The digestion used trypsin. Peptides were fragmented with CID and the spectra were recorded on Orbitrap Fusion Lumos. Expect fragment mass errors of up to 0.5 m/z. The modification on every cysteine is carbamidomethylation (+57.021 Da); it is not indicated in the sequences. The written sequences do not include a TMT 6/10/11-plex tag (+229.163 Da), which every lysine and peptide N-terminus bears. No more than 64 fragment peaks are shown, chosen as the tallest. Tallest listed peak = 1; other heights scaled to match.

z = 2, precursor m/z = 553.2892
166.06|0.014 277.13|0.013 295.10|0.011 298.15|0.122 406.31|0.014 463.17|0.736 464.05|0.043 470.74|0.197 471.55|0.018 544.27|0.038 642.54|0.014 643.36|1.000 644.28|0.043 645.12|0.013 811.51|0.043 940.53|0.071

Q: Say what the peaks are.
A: {"166.06": "y1 +F", "295.10": "y2 +E", "463.17": "y4 +PA", "643.36": "b5", "811.51": "b7 +PA", "940.53": "b8 +E", "277.13": "y2-H2O", "464.05": "y4 isotope", "644.28": "b5 isotope"}

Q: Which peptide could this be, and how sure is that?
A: GEAGVPAEF
Confidence: very strong